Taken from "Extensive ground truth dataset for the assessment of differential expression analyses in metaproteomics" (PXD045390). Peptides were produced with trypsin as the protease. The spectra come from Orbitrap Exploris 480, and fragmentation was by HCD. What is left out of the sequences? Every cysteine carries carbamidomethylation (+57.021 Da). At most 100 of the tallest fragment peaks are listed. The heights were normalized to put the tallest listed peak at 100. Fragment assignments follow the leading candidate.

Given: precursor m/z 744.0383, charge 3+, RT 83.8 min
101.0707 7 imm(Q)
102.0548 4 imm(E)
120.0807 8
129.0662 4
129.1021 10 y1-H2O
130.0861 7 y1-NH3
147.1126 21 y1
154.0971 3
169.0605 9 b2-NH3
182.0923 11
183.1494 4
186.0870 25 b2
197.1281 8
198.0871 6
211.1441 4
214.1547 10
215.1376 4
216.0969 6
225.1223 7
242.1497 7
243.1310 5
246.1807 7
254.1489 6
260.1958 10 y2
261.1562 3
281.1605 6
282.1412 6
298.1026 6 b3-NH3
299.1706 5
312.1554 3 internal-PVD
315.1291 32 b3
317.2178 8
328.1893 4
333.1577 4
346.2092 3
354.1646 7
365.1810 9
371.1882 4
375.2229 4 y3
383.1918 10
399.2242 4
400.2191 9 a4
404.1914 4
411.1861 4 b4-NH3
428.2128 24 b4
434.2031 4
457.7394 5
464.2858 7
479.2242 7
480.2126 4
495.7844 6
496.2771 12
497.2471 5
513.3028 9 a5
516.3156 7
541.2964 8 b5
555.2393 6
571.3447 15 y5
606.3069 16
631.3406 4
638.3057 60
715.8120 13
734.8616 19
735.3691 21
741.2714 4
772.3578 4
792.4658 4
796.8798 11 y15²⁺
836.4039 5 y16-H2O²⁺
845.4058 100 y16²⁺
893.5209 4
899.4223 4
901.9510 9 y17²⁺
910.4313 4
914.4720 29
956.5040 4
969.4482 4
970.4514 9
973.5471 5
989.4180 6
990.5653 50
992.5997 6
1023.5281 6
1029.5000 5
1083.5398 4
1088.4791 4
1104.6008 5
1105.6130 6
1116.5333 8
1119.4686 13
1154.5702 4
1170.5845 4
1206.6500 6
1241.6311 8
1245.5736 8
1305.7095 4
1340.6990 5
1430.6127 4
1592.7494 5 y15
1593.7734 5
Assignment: GQEILPPSGGDDDHIQPVDLK
Probability: 90%
Lower-ranked matches: none close
PTMs: none | Elemental formula: C96H152N26O35 | Matched intensity: 36% | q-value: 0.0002 | Residues whose order the peaks leave open: G1-Q2, P7-Q16, P17-V18
Another precursor seems to contribute: QLESDPWDGIQAK [z=2] - 242.1497 (b2), 346.2092 (y3), 516.3156 (y5), 631.3406 (y6), 914.4720 (y8), 1029.5000 (y9), 1116.5333 (y10), 1245.5736 (y11)